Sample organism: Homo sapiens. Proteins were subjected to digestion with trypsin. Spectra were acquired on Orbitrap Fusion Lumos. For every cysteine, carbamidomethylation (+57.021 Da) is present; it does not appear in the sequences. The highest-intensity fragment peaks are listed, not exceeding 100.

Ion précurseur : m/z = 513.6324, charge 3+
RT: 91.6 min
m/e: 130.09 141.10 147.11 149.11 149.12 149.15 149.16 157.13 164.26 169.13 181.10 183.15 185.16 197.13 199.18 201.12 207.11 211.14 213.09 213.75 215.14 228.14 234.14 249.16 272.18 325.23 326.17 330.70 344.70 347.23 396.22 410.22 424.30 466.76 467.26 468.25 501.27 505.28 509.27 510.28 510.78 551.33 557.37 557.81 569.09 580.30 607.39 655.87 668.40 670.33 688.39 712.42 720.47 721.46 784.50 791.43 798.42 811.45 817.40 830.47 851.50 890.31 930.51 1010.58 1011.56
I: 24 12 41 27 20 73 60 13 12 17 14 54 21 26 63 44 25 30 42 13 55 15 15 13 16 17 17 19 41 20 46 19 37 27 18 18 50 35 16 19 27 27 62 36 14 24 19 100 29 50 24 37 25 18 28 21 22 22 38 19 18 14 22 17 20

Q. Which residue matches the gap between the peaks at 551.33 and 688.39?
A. With a residue mass of 137.06, histidine (H) matches the gap of 137.06.

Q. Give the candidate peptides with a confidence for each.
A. RPPLSHMISLFIK (99%)

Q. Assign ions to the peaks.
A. 147.11 (y1) | 607.39 (y5) | 720.47 (y6) | 851.50 (y7) | 551.33 (b5) | 688.39 (b6) | 344.70 (b6²⁺) | 410.22 (b7²⁺) | 466.76 (b8²⁺) | 510.28 (b9²⁺) | 130.09 (y1-NH3) | 501.27 (b9-H2O²⁺) | 557.81 (b10-H2O²⁺)

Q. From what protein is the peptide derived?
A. Transmembrane protein 94 (TMEM94, Q12767), residues 679 to 691.